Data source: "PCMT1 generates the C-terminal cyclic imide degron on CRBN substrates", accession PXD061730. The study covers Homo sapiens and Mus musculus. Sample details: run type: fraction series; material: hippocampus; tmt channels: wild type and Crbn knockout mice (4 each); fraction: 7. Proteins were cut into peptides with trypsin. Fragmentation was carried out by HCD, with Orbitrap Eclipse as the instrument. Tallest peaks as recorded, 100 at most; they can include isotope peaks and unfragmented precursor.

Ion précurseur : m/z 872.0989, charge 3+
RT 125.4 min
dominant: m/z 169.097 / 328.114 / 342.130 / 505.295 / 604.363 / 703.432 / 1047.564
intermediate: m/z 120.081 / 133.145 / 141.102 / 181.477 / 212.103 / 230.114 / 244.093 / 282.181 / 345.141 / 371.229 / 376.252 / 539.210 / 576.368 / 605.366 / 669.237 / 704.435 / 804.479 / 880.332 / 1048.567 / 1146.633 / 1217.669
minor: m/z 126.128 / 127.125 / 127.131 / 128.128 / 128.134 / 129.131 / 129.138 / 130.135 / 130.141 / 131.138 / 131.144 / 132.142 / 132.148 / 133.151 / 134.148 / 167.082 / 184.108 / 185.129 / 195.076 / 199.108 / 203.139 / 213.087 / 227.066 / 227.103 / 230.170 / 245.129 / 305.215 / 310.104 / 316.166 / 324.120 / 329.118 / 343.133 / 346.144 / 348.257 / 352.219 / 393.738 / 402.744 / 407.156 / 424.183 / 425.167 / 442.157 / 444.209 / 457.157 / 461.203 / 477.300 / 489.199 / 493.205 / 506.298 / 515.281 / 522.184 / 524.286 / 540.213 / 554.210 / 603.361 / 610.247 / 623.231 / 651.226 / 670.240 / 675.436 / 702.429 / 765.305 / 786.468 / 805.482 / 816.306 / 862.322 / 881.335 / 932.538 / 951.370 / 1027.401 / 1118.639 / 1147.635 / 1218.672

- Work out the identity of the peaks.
  203.139 [y2+] | 371.229 [y4+] | 376.252 [b1+] | 505.295 [b2+] | 604.363 [b3+] | 703.432 [b4+] | 804.479 [b5+] | 932.538 [b6+] | 1047.564 [b7+] | 1146.633 [b8+] | 1217.669 [b9+] | 185.129 [y2-H2O+] | 786.468 [b5-H2O+] | 348.257 [a1+] | 477.300 [a2+] | 576.368 [a3+] | 675.436 [a4+] | 1118.639 [a8+] | 141.102 [AP-CO internal] | 169.097 [AP internal] | 184.108 [PN-CO internal] | 199.108 [PE-CO internal] | 212.103 [PN internal] | 213.087 [PD internal] | 227.103 [PE internal] | 230.114 [TQ internal] | 244.093 [QD internal] | 245.129 [FP internal] | 282.181 [PAL internal] | 316.166 [FPA internal] | 324.120 [DPE-H2O internal] | 328.114 [PDD internal] | 342.130 [DPE internal] | 345.141 [TQD internal] | 424.183 [PNPD internal] | 425.167 [PDDP internal] | 442.157 [NPDD internal] | 444.209 [VTQD internal] | 457.157 [DDPE internal] | 489.199 [PEDF internal] | 539.210 [PNPDD internal] | 554.210 [PDDPE internal] | 669.237 [PDDPED internal] | 120.081 [F immonium] | 305.215 [tag ion] | 126.128 [tag reporter] | 127.125 [tag reporter] | 127.131 [tag reporter] | 128.128 [tag reporter] | 128.134 [tag reporter] | 129.131 [tag reporter] | 129.138 [tag reporter] | 130.135 [tag reporter] | 130.141 [tag reporter] | 131.138 [tag reporter] | 131.144 [tag reporter] | 132.142 [tag reporter] | 132.148 [tag reporter] | 133.145 [tag reporter] | 133.151 [tag reporter] | 134.148 [tag reporter] | 329.118 [PDD internal 13C] | 343.133 [DPE internal 13C] | 346.144 [TQD internal 13C] | 506.298 [b2+ 13C] | 540.213 [PNPDD internal 13C] | 605.366 [b3+ 13C] | 670.240 [PDDPED internal 13C] | 704.435 [b4+ 13C] | 805.482 [b5+ 13C] | 1048.567 [b7+ 13C] | 1147.635 [b8+ 13C] | 1218.672 [b9+ 13C]

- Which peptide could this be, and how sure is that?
  (+304.21)-AEVVTQDVAPNPDDPEDFPALA
Confidence in the match: 0.99
Also possible: none found

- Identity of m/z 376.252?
  The peak at m/z 376.252 belongs to b1+, i.e. the first residue (A), charge 1+.

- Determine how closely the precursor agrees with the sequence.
  Against the calculated m/z of 872.0996, the error is -0.8 ppm.

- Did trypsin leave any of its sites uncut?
  No missed sites.